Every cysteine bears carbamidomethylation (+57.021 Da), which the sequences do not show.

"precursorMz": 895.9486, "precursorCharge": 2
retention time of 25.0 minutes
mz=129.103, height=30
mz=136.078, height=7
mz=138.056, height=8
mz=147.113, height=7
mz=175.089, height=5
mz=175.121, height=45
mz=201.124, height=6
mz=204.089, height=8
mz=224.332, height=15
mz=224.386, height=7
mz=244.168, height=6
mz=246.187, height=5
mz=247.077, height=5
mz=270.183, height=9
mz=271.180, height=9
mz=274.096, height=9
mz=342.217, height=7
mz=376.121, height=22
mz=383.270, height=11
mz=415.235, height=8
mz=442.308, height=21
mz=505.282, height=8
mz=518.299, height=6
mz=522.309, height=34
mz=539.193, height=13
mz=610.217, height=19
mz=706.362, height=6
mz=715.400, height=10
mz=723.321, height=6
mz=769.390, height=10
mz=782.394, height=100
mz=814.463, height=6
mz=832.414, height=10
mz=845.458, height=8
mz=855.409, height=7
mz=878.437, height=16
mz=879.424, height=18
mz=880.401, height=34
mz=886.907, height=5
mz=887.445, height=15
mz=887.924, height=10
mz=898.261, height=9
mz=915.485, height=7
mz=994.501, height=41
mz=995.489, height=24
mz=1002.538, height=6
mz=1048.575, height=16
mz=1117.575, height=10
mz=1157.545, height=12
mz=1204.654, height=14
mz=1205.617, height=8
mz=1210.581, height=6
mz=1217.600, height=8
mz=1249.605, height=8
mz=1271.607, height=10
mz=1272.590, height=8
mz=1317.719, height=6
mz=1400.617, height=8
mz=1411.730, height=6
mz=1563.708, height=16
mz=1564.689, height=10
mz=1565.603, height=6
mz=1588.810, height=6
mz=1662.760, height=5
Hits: {"KVYENYPTYDLTER": "99%"}
PTMs: none
Molecular formula: C81H119N19O27
Monoisotopic mass: 1789.8523 Da
Explained intensity: 27%
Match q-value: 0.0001
Protein's organism: Homo sapiens
Order not fixed by the main ion series: P7-T8, Y9-D10, L11-E13
Assigned peaks: 175.121 = y1; 518.299 = y4; 994.501 = y8; 1157.545 = y9; 1271.607 = y10; 1400.617 = y11; 1563.708 = y12; 1662.760 = y13; 995.489 = b8; 879.424 = y7-18; 880.401 = y7-17; 136.078 = immonium Y

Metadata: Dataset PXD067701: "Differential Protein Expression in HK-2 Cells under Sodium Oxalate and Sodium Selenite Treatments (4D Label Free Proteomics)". Organism of origin: Homo sapiens. Sample conditions: strain: HK-2; material: cells. Enzyme used for proteolysis: trypsin. How were the spectra acquired? On Q Exactive, using HCD.